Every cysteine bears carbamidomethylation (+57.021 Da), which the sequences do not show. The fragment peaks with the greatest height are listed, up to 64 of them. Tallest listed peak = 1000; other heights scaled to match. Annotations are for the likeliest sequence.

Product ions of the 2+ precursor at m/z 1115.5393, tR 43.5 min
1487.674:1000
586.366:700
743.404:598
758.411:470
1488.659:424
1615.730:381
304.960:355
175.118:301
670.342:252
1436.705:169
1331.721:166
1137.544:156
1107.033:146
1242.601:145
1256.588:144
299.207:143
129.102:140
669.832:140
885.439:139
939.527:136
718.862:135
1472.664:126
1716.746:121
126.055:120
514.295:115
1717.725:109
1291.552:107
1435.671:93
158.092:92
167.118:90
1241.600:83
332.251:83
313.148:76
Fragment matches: y14 = 1487.674 | y6 = 586.366 | b8 = 743.404 | y8 = 758.411 | y16 = 1615.730 | y1 = 175.118 | precursor-NH3^2 = 1107.033 | b3 = 299.207 | b10 = 939.527 | b14 = 1472.664 | b5 = 514.295 | y12 = 1291.552 | y1-NH3 = 158.092
Top hit: KGISQTGAPVCEEDGDAGLGIR
Reliability: 0.90
Elemental formula: C91H152N28O35S
Calculated monoisotopic mass: 2229.0696 Da
Error: -2.5 ppm
Share of listed intensity explained: 58%
Backbone bonds with an ion: 8 of 21
Measured neutral mass: 2229.064 Da

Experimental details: In terms of species, the sample is from Mus musculus. Sample details: material: male germ cells; fraction: fraction 1. Proteolysis was carried out with trypsin. The spectra come from Q Exactive HF, and fragmentation was by HCD.